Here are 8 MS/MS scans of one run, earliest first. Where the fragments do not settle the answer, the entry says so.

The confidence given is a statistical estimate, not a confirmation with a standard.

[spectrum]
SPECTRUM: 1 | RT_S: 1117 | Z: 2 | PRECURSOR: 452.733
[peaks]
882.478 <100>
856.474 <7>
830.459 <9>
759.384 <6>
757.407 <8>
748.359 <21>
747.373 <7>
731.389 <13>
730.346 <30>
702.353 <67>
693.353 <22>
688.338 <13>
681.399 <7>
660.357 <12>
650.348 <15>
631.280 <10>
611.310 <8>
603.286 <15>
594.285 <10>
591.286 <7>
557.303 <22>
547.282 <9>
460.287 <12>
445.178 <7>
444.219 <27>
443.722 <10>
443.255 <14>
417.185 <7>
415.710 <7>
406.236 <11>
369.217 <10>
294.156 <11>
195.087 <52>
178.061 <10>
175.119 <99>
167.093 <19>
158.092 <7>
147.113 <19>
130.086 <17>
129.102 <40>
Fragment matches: 175.119: y1+ +R; 460.287: y4+ +SVV; 611.310: y5+ +E[Cation:Na]; 195.087: b2+ +GH; 294.156: b3+ +V; 445.178: b4+ +E[Cation:Na]; 631.280: b6+ +SV; 730.346: b7+ +V; 158.092: y1-NH3+; 594.285: y5-NH3+; 693.353: y6-NH3+; 415.710: y7-NH3++; 167.093: a2+; 417.185: a4+; 603.286: a6+; 702.353: a7+; 444.219: prec-NH3++
ID: GHVESVVR, carrying a sodium ion in place of a proton (+21.982 Da) at an undetermined site
Reliability: high, 90%

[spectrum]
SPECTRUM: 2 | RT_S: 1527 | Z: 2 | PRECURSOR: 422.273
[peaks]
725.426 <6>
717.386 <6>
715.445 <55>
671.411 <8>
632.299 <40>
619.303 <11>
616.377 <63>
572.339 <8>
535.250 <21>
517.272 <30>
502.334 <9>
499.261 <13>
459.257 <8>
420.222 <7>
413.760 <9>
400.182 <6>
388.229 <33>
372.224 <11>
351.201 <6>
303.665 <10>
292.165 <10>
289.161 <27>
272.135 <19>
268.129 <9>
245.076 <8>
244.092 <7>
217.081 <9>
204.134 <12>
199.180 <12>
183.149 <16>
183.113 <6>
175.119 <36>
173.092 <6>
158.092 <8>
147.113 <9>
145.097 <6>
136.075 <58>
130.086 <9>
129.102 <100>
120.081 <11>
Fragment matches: 175.119: y1+ +R; 502.334: y4+ +TLI; 616.377: y5+ +N; 715.445: y6+ +V; 158.092: y1-NH3+; 413.760: prec-NH3++
ID: KVNTLIR
Reliability: very high, 98%

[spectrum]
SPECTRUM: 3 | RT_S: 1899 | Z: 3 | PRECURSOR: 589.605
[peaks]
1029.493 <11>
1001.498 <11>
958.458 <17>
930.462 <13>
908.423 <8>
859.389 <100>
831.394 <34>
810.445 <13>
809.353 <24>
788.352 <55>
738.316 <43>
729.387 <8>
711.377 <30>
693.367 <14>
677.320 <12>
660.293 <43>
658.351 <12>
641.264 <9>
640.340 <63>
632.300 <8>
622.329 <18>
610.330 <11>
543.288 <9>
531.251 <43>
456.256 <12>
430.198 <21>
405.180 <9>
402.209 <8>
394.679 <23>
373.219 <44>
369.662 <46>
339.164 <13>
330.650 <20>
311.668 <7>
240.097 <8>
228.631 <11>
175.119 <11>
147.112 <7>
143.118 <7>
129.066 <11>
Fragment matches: 175.119: y1+ +R; 373.219: y3+ +PT; 641.264: y5+ +ST[Phospho]; 738.316: y6+ +P; 369.662: y6++; 809.353: y7+ +A; 405.180: y7++; 908.423: y8+ +V; 402.209: b4+; 531.251: b5+ +E; 660.293: b6+ +E; 330.650: b6++; 788.352: b7+ +Q; 394.679: b7++; 859.389: b8+ +A; 430.198: b8++; 958.458: b9+ +V; 1029.493: b10+ +A; 456.256: y4-H3PO4+; 228.631: y4-H3PO4++; 543.288: y5-H3PO4+; 640.340: y6-H3PO4+; 711.377: y7-H3PO4+; 810.445: y8-H3PO4+; 632.300: a6+; 831.394: a8+; 930.462: a9+; 1001.498: a10+
ID: RSTGEEQAVAPST[Phospho]PTR
Reliability: high, 90%
Other candidates: RSTGEEQAVAPS[Phospho]TPTR [very low, 5%]

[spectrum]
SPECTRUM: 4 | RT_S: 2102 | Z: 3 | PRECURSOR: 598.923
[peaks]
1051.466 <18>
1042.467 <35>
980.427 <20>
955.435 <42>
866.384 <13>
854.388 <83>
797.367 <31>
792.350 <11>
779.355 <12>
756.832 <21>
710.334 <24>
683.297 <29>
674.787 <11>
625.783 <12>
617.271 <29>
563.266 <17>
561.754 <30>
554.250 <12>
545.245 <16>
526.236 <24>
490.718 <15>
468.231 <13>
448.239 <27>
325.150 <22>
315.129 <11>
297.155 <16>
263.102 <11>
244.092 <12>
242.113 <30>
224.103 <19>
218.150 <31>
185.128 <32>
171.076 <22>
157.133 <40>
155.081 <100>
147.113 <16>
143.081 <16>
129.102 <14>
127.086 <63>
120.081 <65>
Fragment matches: 674.787: y12++; 185.128: b2+ +LA; 468.231: y4-H3PO4+; 779.355: y7-H3PO4+; 866.384: y8-H3PO4+; 980.427: y9-H3PO4+; 490.718: y9-H3PO4++; 1051.466: y10-H3PO4+; 526.236: y10-H3PO4++; 561.754: y11-H3PO4++; 625.783: y12-H3PO4++; 683.297: y13-H3PO4++; 756.832: y14-H3PO4++; 792.350: y15-H3PO4++; 157.133: a2+; 315.129: int DQA; 120.081: imm(F)
ID: LAFDQAANSSSHSHS[Phospho]R
Reliability: low, 40%
Other candidates: LAFDQAANSSSHS[Phospho]HSR [very low, 30%]; LAFDQAANS[Phospho]SSHSHSR [very low, 15%]; LAFDQAANSS[Phospho]SHSHSR [very low, 10%]

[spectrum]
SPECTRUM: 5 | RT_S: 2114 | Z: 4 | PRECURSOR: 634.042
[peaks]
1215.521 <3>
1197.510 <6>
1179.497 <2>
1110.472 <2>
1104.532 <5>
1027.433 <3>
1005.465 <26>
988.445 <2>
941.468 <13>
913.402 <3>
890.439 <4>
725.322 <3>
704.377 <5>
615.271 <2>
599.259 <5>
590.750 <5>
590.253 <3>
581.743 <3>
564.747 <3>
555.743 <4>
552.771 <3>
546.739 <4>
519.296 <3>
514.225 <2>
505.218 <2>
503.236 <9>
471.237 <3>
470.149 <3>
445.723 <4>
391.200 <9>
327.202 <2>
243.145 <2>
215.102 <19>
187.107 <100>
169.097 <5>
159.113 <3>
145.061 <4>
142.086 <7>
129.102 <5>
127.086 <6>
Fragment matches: 391.200: y3+ +PM[Oxidation]K; 519.296: y4+ +K; 704.377: y6+ +AN; 890.439: y8+ +GE; 445.723: y8++; 1005.465: y9+ +N[Deamidated]; 503.236: y9++; 1104.532: y10+ +V; 552.771: y10++; 215.102: b2+ +DV; 129.102: y1-H2O+; 327.202: y3-CH4SO+; 941.468: y9-CH4SO+; 988.445: y9-NH3+; 471.237: y9-CH4SO++; 505.218: b10-NH3++; 1110.472: b11-NH3+; 555.743: b11-NH3++; 187.107: a2+; 145.061: int SG; 243.145: int NK
ID: DVSGSELNHSTNTSVN[Deamidated]GEANKPM[Oxidation]K
Reliability: high, 85%

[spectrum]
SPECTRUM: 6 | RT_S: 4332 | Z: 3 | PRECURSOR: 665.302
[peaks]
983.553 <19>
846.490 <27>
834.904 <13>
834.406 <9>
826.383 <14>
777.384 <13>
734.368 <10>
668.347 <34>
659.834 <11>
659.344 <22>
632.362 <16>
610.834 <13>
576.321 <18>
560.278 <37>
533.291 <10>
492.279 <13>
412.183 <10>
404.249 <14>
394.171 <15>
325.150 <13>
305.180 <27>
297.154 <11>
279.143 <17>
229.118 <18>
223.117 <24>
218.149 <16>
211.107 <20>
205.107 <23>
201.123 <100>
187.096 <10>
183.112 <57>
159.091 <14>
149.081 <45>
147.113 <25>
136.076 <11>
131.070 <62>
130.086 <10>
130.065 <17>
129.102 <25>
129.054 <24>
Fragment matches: 147.113: y1+ +K; 218.149: y2+ +A; 305.180: y3+ +S; 404.249: y4+ +V; 533.291: y5+ +E; 632.362: y6+ +V; 846.490: y8+ +TI; 983.553: y9+ +H; 492.279: y9++; 576.321: y11++ +PA; 229.118: b2+ +EV; 129.102: y1-H2O+; 130.086: y1-NH3+; 610.834: y12-H3PO4++; 668.347: y13-H3PO4++; 777.384: y15-H3PO4++; 834.406: y16-H3PO4++; 211.107: b2-H2O+; 325.150: b3-H2O+; 412.183: b4-H2O+; 201.123: a2+; 834.904: y16-H3PO4++ M+1
ID: EVNSMDS[Phospho]PAHTIVEVSAK
Reliability: very high, 99%

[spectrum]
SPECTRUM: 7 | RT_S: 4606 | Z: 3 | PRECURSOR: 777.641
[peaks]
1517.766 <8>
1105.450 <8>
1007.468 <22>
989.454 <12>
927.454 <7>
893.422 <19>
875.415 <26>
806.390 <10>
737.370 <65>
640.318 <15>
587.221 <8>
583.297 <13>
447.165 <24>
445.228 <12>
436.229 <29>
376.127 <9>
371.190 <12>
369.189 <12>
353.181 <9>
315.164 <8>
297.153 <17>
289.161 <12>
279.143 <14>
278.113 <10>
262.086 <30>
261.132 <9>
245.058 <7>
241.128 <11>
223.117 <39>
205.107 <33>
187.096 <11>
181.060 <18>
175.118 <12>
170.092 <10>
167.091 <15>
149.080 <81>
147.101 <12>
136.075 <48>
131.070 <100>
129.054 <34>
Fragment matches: 175.118: y1+ +R; 289.161: y2+ +N; 436.229: y3+ +F; 583.297: y4+ +F; 640.318: y5+ +G; 737.370: y6+ +P; 369.189: y6++; 1105.450: y9+ +NSS[Phospho]; 262.086: b2+ +NM[Oxidation]; 376.127: b3+ +N; 447.165: b4+ +A; 806.390: y7-H3PO4+; 893.422: y8-H3PO4+; 1007.468: y9-H3PO4+; 245.058: b2-NH3+; 587.221: b6-H2O+; 278.113: int NY; 136.075: imm(Y)
ID: NM[Oxidation]NASASEQNYNSS[Phospho]PGFFNR
Reliability: high, 95%

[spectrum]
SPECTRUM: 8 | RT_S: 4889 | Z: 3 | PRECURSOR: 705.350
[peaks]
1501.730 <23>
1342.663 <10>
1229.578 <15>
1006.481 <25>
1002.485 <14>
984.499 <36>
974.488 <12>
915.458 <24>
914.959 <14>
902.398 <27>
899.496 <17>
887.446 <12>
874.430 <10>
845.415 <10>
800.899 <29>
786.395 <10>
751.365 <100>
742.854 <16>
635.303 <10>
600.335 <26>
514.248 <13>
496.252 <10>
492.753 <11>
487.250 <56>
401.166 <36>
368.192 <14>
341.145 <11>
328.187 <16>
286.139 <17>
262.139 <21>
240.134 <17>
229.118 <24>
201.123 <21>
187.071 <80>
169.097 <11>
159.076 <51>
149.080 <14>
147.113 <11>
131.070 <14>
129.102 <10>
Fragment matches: -
ID: unassigned

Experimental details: Biological source: Marchantia polymorpha. The proteins underwent trypsin digestion. MS instrument: Orbitrap Exploris 480 | fragmentation: HCD.